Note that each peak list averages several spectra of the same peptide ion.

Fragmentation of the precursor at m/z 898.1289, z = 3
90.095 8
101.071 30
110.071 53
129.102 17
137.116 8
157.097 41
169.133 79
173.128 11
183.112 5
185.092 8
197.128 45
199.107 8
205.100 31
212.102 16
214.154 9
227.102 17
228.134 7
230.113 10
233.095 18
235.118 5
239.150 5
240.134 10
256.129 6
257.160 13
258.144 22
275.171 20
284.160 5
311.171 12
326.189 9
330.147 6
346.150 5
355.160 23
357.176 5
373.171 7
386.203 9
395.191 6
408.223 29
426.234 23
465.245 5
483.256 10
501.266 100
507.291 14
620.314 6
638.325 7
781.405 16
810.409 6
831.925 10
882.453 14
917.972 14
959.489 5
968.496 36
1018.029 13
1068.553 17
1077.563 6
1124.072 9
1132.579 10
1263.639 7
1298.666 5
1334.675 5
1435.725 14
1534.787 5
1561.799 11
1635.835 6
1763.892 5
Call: TMPVQTVTATTPSGSRPAVTAHPEQK (prob. 99%)
Organism: Escherichia coli | Order not shown by the fragments: T1-M2, P12-R16, P17-V19, T20-A21, P23-E24, Q25-K26
Matched peaks:
ion	m/z
Q immonium	101.071
H immonium	110.071
y1-H2O	129.102
internal PS-CO	157.097
internal PV-CO	169.133
internal PS	185.092
internal PV	197.128
internal TP	199.107
a2	205.100
internal QT-H2O	212.102
internal PE	227.102
internal VQ	228.134
internal QT	230.113
b2	233.095
internal HP	235.118
y2-H2O	257.160
y2-NH3	258.144
y2	275.171
b3	330.147
internal PEQ	355.160
y3-H2O	386.203
internal PVQT	426.234
y4-H2O	483.256
y4	501.266
y5-H2O	620.314
y5	638.325
y15²⁺	781.405
y7	810.409
y16²⁺	831.925
y17²⁺	882.453
y18²⁺	917.972
y19-H2O²⁺	959.489
y19²⁺	968.496
y20²⁺	1018.029
y21²⁺	1068.553
y10	1077.563
y22-NH3²⁺	1124.072
y22²⁺	1132.579
y15	1561.799
y17	1763.892

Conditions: Organism: Escherichia coli. The method of fragmentation was HCD.